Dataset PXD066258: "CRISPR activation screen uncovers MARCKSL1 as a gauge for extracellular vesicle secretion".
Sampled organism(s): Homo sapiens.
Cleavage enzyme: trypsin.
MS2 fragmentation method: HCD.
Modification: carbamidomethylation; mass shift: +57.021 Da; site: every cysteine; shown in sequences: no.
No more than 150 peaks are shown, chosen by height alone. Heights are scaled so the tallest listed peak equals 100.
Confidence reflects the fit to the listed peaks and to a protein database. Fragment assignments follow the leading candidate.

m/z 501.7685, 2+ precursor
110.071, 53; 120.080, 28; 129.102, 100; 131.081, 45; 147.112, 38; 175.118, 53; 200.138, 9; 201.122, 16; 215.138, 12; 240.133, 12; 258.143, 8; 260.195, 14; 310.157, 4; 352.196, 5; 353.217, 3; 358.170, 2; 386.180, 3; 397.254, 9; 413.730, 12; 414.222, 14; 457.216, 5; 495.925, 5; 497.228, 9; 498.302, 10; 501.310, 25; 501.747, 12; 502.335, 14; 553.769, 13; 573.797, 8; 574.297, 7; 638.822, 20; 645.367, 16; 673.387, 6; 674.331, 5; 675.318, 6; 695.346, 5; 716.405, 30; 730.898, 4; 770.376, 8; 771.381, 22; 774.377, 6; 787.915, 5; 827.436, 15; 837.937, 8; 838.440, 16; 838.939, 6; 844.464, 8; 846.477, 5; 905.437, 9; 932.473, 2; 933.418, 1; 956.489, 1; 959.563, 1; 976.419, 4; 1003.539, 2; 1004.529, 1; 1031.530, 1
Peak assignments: 147.112 -> y(1) +K | 260.195 -> y(2) +L | 397.254 -> y(3) +H | 498.302 -> y(4) +T | 645.367 -> y(5) +F | 716.405 -> y(6) +A | 844.464 -> y(7) +Q | 358.170 -> b(4) | 129.102 -> y(1)-H2O | 827.436 -> y(7)-NH3 | 413.730 -> y(7)-H2O++ | 414.222 -> y(7)-NH3++ | 131.081 -> a(2) | 352.196 -> int. THL | 386.180 -> int. FTH | 457.216 -> int. AFTH | 110.071 -> Imm-H | 120.080 -> Imm-F
Plausible peptides:
#1 SAQAFTHLK (confident, 99%)
PTMs: none
Chemical formula: C45H71N13O13
Monoisotopic mass: 1001.5294 Da
Intensity explained: 54%
Bond coverage: 7 of 8
Protein: Nuclear RNA export factor 1 (NXF1, Q9UBU9)
Taxon: Homo sapiens
Stretches of unproven order: S1-A2